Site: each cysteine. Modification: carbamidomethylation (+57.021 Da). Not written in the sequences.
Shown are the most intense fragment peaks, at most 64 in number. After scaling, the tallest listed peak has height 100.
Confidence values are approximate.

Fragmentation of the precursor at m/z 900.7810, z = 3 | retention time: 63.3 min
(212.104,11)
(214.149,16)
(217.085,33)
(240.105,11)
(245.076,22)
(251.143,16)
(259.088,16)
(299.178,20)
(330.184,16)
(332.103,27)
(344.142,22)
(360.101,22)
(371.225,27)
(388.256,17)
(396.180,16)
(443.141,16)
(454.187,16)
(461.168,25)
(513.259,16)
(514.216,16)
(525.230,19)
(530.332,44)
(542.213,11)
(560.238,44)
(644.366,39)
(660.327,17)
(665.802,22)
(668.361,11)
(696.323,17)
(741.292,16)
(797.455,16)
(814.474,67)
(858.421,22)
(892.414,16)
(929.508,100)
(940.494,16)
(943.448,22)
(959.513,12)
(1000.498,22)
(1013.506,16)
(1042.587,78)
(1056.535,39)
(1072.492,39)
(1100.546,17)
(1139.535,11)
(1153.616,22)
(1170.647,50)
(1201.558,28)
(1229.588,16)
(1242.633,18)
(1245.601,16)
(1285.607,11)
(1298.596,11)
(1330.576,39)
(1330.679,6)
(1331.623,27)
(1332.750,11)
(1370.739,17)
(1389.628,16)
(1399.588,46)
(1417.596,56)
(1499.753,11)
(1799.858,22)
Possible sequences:
1. TDDEVVQREEESIQLDGLNAAQIK, probability 99%
Modified residues: none
Chemical formula: C112H186N32O45
Precursor mass error: -1.4 ppm
Intensity explained: 55%
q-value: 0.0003
Measured neutral mass: 2699.321 Da
Assignments:
217.085 → b2
245.076 → int. DE
332.103 → b3
360.101 → int. DDE
371.225 → y3-NH3
388.256 → y3
443.141 → b4-H2O
530.332 → y5
542.213 → b5-H2O
644.366 → y6
665.802 → b11^2
797.455 → y8-NH3
814.474 → y8
929.508 → y9
943.448 → b8
1042.587 → y10
1072.492 → b9
1153.616 → y11-NH3
1170.647 → y11
1242.633 → y22^2
1330.576 → b11
1370.739 → y13
1399.588 → b12-H2O
1417.596 → b12

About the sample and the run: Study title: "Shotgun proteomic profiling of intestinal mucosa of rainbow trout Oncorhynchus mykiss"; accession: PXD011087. Sample organism: Oncorhynchus mykiss. Posterior intestinal mucosa scraped, pooled from 3 fish, lysed in urea/thiourea/CHAPS buffer, FASP digestion with trypsin/Lys-C, iRT peptides spiked; microflow C18 LC on TripleTOF 5600+, information-dependent acquisition (Top-40) for library, SWATH for quantification. Experimental condition: material: posterior intestinal mucosa; treatment: Yersinia ruckeri biotype 2 (A7959-11) bath exposure; time: 3 days post exposure; extract: FASP tryptic digest. For digestion, trypsin was used. The experiment used TripleTOF 5600 as its mass spectrometer.